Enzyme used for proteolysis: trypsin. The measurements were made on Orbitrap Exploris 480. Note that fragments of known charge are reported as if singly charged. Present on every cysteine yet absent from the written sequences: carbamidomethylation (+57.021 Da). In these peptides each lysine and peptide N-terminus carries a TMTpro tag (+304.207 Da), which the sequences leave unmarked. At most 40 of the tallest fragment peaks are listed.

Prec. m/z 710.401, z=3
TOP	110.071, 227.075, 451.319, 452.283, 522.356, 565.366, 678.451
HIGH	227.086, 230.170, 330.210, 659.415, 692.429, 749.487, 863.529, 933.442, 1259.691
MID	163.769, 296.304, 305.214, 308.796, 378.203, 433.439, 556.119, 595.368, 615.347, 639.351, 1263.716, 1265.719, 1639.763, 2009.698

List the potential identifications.
FLLANLTDYDHAK
Match probability: 0.99

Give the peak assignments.
451.319 is y1 | 522.356 is y2 | 659.415 is y3 | 330.210 is y3^2 | 452.283 is b1 | 565.366 is b2 | 678.451 is b3 | 749.487 is b4 | 863.529 is b5 | 110.071 is imm(H) | 305.214 is intact tag

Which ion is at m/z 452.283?
That's b1 at m/z 452.283, in other words the first residue (F), charge 1+.